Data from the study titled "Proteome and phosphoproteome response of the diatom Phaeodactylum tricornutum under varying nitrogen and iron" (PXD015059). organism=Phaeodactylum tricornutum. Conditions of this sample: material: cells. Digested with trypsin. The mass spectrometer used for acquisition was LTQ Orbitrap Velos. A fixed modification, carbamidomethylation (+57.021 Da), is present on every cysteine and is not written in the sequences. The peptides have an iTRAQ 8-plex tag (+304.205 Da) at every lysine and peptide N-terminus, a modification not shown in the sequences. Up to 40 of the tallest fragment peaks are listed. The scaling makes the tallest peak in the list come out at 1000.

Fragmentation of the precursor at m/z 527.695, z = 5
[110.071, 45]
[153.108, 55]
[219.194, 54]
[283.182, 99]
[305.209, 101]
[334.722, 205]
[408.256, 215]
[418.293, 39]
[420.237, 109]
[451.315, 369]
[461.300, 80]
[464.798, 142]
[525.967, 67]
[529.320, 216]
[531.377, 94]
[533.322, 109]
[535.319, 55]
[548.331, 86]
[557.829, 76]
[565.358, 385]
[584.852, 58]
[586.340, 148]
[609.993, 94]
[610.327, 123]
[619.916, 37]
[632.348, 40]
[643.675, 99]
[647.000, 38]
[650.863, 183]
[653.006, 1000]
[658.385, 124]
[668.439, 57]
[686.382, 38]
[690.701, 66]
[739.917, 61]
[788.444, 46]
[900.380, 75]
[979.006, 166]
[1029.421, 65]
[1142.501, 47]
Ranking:
1. LLHFLEGGEAGARGDEINK 99%
Mods: only the fixed ones | Formula: C102[13C]14H188N32[15N]2O35 | Calculated mass: 2633.4387 Da | Intensity explained: 77% | Bond coverage: 14 of 18 | From protein: 60S ribosomal protein L7 (PTTT1_LOCUS23247, A0A8J9T5X0) | Residues: 215-233 | Neutral mass: 2633.439 Da | Residues whose order the peaks leave open: G11-D15
Peak assignments: 653.006 b16^3 | 565.358 y2 | 451.315 y1 | 529.320 b6^2 | 408.256 b4^2 | 334.722 b3^2 | 650.863 b9^2 | 979.006 b16^2 | 586.340 b8^2 | 464.798 b5^2 | 610.327 b15^3+i | 305.209 tag ion | 283.182 y2^2 | 531.377 b2 | 609.993 b15^3 | 548.331 y2-NH3 | 557.829 b7^2 | 690.701 b17^3 | 668.439 b3 | 110.071 imm. H | 632.348 y9^2 | 418.293 b1 | 686.382 b10^2